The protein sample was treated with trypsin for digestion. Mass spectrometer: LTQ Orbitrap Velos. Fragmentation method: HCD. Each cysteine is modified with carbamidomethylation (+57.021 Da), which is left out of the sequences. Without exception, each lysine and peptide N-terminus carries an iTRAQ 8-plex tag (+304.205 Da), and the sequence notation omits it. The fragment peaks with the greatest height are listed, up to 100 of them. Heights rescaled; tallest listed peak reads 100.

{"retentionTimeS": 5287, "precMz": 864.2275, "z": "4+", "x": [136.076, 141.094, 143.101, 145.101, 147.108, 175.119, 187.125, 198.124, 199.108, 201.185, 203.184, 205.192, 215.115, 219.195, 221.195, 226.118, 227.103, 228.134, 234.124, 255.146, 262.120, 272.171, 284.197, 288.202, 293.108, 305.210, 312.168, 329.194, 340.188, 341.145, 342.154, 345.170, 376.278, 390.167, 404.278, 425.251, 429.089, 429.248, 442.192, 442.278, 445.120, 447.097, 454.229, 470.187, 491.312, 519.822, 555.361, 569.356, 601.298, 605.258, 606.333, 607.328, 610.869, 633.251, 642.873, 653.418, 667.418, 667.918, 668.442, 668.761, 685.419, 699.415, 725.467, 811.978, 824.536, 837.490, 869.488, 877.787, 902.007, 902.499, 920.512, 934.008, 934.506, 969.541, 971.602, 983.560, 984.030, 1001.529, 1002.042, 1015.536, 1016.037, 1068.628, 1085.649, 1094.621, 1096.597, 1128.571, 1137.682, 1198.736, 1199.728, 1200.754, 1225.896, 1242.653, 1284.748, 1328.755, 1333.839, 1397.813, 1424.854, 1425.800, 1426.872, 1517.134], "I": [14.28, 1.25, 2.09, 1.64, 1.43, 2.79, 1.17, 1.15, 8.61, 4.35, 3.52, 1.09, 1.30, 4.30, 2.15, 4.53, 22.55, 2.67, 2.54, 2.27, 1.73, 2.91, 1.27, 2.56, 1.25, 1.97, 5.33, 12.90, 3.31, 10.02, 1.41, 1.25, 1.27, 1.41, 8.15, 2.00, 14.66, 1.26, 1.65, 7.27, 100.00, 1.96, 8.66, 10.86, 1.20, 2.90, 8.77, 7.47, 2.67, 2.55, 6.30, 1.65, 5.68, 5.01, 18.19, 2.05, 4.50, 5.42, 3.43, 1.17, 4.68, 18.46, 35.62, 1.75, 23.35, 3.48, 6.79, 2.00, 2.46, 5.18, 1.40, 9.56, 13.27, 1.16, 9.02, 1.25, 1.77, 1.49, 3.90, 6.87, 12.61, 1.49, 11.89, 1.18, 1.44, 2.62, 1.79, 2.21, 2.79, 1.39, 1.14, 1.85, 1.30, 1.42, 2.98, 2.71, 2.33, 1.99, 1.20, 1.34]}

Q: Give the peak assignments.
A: imm Y 136.076 | y1 175.119 | int PQ-CO 198.124 | int PE-CO 199.108 | int PQ 226.118 | int PE 227.103 | int IN 228.134 | int NF-CO 234.124 | y2-NH3 255.146 | int NF 262.120 | y2 272.171 | int GLL 284.197 | int EY 293.108 | intact tag 305.210 | y3-NH3 312.168 | y3 329.194 | int PEI 340.188 | int PQD 341.145 | int PQD isotope 342.154 | int EYP 390.167 | b1 404.278 | y4-NH3 425.251 | y4 442.278 | int IPQD 454.229 | int PQDE 470.187 | b2 491.312 | b4 2+ 519.822 | y5 555.361 | b5 2+ 569.356 | int PEINF 601.298 | b3 606.333 | b3 isotope 607.328 | int PQDEY 633.251 | b6 2+ 642.873 | y6 668.442 | b7 2+ 699.415 | y7 725.467 | b9 2+ 811.978 | y8 824.536 | b10 2+ 869.488 | b11 2+ 934.008 | b11 2+ isotope 934.506 | y9 971.602 | b12 2+ 1015.536 | b12 2+ isotope 1016.037 | y10-NH3 1068.628 | y10 1085.649 | b14 2+ 1128.571 | y11 1198.736 | y11 isotope 1199.728 | b6 1284.748 | b7-CH4SO 1333.839 | b7 1397.813

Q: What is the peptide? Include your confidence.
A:
  VSDKVM[+15.9949]IPQDEYPEINFVGLLIGPR, 99%